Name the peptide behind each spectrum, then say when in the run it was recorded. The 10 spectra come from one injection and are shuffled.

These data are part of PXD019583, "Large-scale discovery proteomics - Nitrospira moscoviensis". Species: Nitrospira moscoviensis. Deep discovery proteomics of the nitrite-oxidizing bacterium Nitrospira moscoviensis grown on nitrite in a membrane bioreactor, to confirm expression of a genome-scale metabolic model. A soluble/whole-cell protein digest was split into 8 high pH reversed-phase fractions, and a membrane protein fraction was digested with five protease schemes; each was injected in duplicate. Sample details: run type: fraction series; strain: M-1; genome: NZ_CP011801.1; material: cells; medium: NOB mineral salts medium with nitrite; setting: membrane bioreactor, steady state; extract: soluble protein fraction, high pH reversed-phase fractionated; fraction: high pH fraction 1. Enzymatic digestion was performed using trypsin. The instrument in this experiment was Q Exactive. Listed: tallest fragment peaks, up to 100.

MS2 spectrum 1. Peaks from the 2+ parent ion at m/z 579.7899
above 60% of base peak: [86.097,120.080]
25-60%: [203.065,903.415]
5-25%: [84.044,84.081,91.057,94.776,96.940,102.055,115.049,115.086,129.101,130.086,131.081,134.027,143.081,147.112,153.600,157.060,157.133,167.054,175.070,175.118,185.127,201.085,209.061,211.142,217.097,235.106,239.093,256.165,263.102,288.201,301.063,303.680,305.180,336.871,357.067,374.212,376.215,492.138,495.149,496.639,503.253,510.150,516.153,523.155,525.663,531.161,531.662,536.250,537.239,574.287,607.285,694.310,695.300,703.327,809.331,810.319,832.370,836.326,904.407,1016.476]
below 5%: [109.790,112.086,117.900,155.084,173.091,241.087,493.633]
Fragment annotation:
ion	m/z
E-H2O immonium	84.044
L/I immonium	86.097
E immonium	102.055
R-NH3 immonium	112.086
a2	115.086
b2	143.081
y1	175.118
b3	256.165
y3	374.212
y4	503.253
y5	574.287
y6	703.327
y7	832.370
y8	903.415
y9	1016.476
Interpretation: AALAEEAEAQR
Conf.: very strong, 99%
Other contenders: none
Elution time: 26.2 minutes

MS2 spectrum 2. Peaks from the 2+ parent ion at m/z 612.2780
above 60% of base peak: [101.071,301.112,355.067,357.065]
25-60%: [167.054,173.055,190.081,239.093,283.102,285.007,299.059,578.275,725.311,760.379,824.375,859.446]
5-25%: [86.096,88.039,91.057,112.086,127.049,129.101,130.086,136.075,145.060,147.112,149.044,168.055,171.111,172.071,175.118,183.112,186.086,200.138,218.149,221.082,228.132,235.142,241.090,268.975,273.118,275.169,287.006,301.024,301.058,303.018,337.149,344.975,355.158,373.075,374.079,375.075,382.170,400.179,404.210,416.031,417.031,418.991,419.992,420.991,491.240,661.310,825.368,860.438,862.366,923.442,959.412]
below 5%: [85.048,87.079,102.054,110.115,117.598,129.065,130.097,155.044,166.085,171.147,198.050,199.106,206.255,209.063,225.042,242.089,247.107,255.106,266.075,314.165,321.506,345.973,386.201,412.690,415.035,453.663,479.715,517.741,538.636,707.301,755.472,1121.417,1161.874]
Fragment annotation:
ion	m/z
a1	88.039
Q immonium	101.071
E immonium	102.054
y1-H2O	129.101
y1-NH3	130.086
a2	145.060
y1	147.112
b2-H2O	155.044
b2	173.055
y2-H2O	200.138
y2	218.149
a3	273.118
y3	275.169
b3-H2O	283.102
b3	301.112
b4-H2O	382.170
y4-H2O	386.201
b4	400.179
y4	404.210
y8++	412.690
y5	491.240
y10-NH3++	517.741
y6	578.275
y7-CH4SO	661.310
y7-H2O	707.301
y7	725.311
y8-CH4SO	760.379
y8	824.375
y9-CH4SO	859.446
y9	923.442
Interpretation: DGQVVM(ox)SSEGAK
Conf.: very strong, 99%
Other contenders: none
Elution time: 10.7 minutes

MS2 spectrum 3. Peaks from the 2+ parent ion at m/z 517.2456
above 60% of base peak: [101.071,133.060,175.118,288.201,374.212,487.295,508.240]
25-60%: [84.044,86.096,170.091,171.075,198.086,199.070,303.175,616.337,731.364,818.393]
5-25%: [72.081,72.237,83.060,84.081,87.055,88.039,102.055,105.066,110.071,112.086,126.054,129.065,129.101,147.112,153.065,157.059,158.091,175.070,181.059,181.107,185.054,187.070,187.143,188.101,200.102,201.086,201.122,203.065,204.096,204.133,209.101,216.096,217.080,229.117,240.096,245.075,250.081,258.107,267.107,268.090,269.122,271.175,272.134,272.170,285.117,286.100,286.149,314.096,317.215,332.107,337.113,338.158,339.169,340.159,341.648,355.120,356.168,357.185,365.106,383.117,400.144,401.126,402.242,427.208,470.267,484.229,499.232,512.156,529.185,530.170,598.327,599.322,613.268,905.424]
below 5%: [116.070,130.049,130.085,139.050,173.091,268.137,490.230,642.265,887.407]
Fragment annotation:
ion	m/z
E-H2O immonium	84.044
L/I immonium	86.096
D immonium	88.039
a1	101.071
E immonium	102.055
R-NH3 immonium	112.086
int. SS-H2O	157.059
y1-NH3	158.091
int. SS	175.070
y1	175.118
int. SD-H2O	185.054
a2	188.101
b2-H2O	198.086
b2-NH3	199.070
int. AQ	200.102
int. SD	203.065
b2	216.096
int. DE-CO	217.080
int. DE	245.075
b3-H2O	285.117
b3-NH3	286.100
y2-NH3	286.149
y2	303.175
int. SDE-H2O	314.096
int. SDE	332.107
y3-NH3	357.185
y3	374.212
b4-H2O	400.144
b4-NH3	401.126
y4-NH3	470.267
y4	487.295
precursor-H2O++	508.240
b5-H2O	529.185
b5-NH3	530.170
y5-H2O	598.327
y5	616.337
b6-H2O	642.265
y6	731.364
y7	818.393
y8-H2O	887.407
y8	905.424
Interpretation: QSSDELAQR
Conf.: very strong, 99%
Other contenders: none
Elution time: 10.6 minutes

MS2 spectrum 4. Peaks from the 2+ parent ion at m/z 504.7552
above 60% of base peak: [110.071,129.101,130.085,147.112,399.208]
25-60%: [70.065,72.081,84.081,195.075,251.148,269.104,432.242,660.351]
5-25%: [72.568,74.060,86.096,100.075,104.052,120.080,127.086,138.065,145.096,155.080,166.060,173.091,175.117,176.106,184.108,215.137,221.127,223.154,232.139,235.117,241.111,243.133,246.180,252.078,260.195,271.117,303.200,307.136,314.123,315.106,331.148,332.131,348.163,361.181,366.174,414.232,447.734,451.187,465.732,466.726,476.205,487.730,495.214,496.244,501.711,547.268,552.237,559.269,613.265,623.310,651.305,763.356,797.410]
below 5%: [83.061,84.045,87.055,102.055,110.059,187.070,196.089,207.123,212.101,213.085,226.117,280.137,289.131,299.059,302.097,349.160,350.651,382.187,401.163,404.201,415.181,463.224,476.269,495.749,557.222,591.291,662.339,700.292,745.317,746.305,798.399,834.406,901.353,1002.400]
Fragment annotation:
ion	m/z
P immonium	70.065
V immonium	72.081
E-H2O immonium	84.045
K-NH3 immonium	84.081
L/I immonium	86.096
a1	87.055
E immonium	102.055
H immonium	110.071
y1-H2O	129.101
y1-NH3	130.085
y1	147.112
a2	184.108
int. EG	187.070
b2-NH3	195.075
int. PH-CO	207.123
b2	212.101
int. HL-CO	223.154
int. PH	235.117
y2	246.180
int. HL	251.148
int. DEG	302.097
y3	303.200
b3-H2O	331.148
b3-NH3	332.131
b3	349.160
int. HLD	366.174
y7++	399.208
int. DEGV	401.163
y4-H2O	414.232
int. LDEG	415.181
y4	432.242
y8++	447.734
int. PHLD	463.224
int. HLDE	495.214
precursor-H2O++	495.749
precursor-NH3++	496.244
y5	547.268
y6	660.351
b7-H2O	745.317
b7-NH3	746.305
y7	797.410
Interpretation: NPHLDEGVK
Conf.: very strong, 99%
Other contenders: none
Probable co-eluting peptide: MHLETGGSSHDEGR/3 at m/z 504.88, with y1 175.117, y2 232.139, b2 269.104, y3 361.181, b3 382.187, y4 476.205, y5 613.265, y6 700.292
Elution time: 11.1 minutes

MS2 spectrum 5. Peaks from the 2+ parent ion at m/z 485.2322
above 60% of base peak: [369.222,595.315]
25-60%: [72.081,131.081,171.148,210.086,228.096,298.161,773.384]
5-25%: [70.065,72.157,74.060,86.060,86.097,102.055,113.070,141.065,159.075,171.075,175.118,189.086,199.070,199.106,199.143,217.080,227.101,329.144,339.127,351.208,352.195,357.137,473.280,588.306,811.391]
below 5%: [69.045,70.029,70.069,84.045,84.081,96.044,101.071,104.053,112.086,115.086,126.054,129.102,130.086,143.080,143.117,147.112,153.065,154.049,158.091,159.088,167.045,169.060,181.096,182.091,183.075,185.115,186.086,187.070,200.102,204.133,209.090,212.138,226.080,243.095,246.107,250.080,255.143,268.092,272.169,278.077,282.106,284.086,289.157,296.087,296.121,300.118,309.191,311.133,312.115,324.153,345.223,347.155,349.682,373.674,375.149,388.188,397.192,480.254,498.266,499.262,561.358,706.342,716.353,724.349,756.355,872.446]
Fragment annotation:
ion	m/z
P immonium	70.065
T immonium	74.060
E-H2O immonium	84.045
E immonium	102.055
R-NH3 immonium	112.086
a2	131.081
b2-H2O	141.065
y1-NH3	158.091
b2	159.075
int. TS-H2O	171.075
y1	175.118
int. TS	189.086
int. SE-H2O	199.070
int. EP-CO	199.106
int. EP-H2O	209.090
int. SE	217.080
int. EP	227.101
b3-H2O	228.096
b3	246.107
y2-NH3	255.143
y2	272.169
y5-H2O++	289.157
y5++	298.161
int. PEP	324.153
a4	347.155
y3-H2O	351.208
y3-NH3	352.195
b4-H2O	357.137
y3	369.222
b4	375.149
y7-H2O++	397.192
y4-H2O	480.254
y4	498.266
y5	595.315
y6-H2O	706.342
y7	811.391
Interpretation: GTSEPEPPR
Conf.: very strong, 99%
Other contenders: none
Elution time: 12.0 minutes

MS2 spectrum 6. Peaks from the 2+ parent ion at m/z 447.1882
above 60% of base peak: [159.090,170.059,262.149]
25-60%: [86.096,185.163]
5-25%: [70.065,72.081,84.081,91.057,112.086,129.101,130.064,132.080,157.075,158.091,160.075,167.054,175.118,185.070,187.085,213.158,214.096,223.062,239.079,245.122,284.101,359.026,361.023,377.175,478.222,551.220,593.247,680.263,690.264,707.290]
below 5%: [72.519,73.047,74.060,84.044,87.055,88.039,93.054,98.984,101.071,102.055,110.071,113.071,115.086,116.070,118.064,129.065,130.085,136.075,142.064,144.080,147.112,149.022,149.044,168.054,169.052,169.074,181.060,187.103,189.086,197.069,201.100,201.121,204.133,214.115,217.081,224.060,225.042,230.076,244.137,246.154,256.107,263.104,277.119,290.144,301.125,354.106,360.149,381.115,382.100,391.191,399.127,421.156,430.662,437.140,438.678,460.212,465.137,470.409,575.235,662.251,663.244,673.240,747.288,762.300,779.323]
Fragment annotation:
ion	m/z
T immonium	74.060
N immonium	87.055
D immonium	88.039
R-NH3 immonium	112.086
y1-NH3	158.091
W immonium	159.090
y1	175.118
int. DT-CO	189.086
int. DT	217.081
int. ND	230.076
y2-H2O	244.137
y2-NH3	245.122
y2	262.149
b2-NH3	284.101
b2	301.125
y3-NH3	360.149
y3	377.175
b3-NH3	399.127
precursor-NH3++	438.678
y4-H2O	460.212
y4	478.222
y5-H2O	575.235
y5	593.247
y6-NH3	690.264
y6	707.290
Interpretation: WNDTDSR
Conf.: very strong, 99%
Other contenders: none
Elution time: 10.0 minutes

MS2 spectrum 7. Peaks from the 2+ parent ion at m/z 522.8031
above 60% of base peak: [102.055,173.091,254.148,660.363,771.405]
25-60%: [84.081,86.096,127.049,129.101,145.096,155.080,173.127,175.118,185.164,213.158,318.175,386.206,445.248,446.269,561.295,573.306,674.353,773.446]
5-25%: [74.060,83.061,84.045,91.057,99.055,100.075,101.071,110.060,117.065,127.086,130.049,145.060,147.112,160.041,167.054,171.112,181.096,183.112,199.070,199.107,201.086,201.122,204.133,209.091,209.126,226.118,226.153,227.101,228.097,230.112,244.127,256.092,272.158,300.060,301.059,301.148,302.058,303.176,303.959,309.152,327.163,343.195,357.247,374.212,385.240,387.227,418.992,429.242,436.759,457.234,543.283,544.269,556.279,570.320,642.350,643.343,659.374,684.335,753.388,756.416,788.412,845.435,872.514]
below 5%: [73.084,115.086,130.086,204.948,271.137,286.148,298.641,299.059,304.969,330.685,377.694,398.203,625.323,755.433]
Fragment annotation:
ion	m/z
T immonium	74.060
K-NH3 immonium	84.081
L/I immonium	86.096
y1-H2O	129.101
y1-NH3	130.086
a2	145.096
y1	147.112
b2-H2O	155.080
b2	173.091
y2	204.133
b3-H2O	254.148
b3	272.158
y3-NH3	301.148
y3	318.175
y6++	330.685
int. VDK	343.195
a4	357.247
b4	385.240
y7++	387.227
y4-NH3	429.242
y8++	436.759
y4	446.269
int. VDKN	457.234
y5-H2O	543.283
y5-NH3	544.269
y5	561.295
y6-H2O	642.350
y6-NH3	643.343
y6	660.363
y7-H2O	755.433
y7-NH3	756.416
y7	773.446
y8	872.514
Interpretation: ATVIVDKNGK
Conf.: very strong, 99%
Other contenders: none
Probable co-eluting peptide: GSEPTQAAQR/2 at m/z 522.75, with b2 145.060, y1 175.118, y2 303.176, y3 374.212, y4 445.248, y5 573.306, y6 674.353, y7 771.405
Elution time: 5.0 minutes

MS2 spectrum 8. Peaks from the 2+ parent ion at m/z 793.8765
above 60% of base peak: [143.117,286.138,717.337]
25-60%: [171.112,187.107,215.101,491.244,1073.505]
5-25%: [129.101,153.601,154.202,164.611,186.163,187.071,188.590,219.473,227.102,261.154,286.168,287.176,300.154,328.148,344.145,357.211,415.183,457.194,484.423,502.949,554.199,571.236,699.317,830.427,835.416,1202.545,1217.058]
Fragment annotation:
ion	m/z
y1-H2O	129.101
a2	143.117
b2	171.112
int. EG	187.071
int. VD-CO	187.107
int. VD	215.101
int. PE	227.102
y2	261.154
b3	286.138
int. GEL	300.154
int. PET	328.148
int. DVE	344.145
int. PETE	457.194
y4	491.244
int. PETEN	571.236
y6	717.337
y7	830.427
y10	1073.505
y11	1202.545
Interpretation: AVDVEGGELPETENK
Conf.: very strong, 99%
Other contenders: none
Elution time: 41.7 minutes

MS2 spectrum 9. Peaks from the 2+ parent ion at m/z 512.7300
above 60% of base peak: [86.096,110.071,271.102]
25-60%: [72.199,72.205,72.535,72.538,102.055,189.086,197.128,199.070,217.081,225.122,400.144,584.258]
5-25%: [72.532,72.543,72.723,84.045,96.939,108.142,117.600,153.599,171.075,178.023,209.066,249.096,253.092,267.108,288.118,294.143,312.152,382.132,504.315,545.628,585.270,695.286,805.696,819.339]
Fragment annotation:
ion	m/z
a1	84.045
L/I immonium	86.096
E immonium	102.055
H immonium	110.071
int. SE-CO	189.086
a2	197.128
int. SE-H2O	199.070
int. SE	217.081
b2	225.122
int. EH-H2O	249.096
y2-H2O	253.092
int. EH	267.108
y2	271.102
int. SEA	288.118
b3-H2O	294.143
b3	312.152
y3-H2O	382.132
y3	400.144
y5	584.258
y6-H2O	695.286
Interpretation: (pyro)-QLSEALEHD
Conf.: very strong, 99%
Other contenders: none
Elution time: 59.5 minutes

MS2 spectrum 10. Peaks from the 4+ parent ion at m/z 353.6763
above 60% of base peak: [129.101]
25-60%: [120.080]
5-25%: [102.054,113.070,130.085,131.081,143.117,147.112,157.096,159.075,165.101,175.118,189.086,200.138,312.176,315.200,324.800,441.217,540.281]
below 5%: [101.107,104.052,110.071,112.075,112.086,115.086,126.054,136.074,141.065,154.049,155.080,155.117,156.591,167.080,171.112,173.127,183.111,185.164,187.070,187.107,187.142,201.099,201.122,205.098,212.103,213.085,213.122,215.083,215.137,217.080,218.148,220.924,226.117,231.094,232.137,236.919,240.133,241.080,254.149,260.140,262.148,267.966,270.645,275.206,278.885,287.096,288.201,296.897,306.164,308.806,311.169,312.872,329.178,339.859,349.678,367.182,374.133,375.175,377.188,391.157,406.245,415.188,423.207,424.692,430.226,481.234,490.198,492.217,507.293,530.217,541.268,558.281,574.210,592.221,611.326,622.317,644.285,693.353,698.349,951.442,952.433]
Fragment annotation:
ion	m/z
K immonium	101.107
E immonium	102.054
H immonium	110.071
R-NH3 immonium	112.086
y2++	156.591
y1	175.118
a2	201.122
y3-H2O++	212.103
y4++	270.645
y5++	306.164
y2	312.176
y6++	349.678
y3-H2O	423.207
y3	441.217
y4	540.281
y5	611.326
y6	698.349
Interpretation: LDKGNDASAVEHR
Conf.: very strong, 99%
Other contenders: none
Probable co-eluting peptide: TGVAKEEADTMKK/4 at m/z 352.68, with y1 147.112, b2 159.075, y2 275.206, b4 329.178, y3 406.245, y4 507.293, y5 622.317, y6 693.353, y8 951.442
Elution time: 10.0 minutes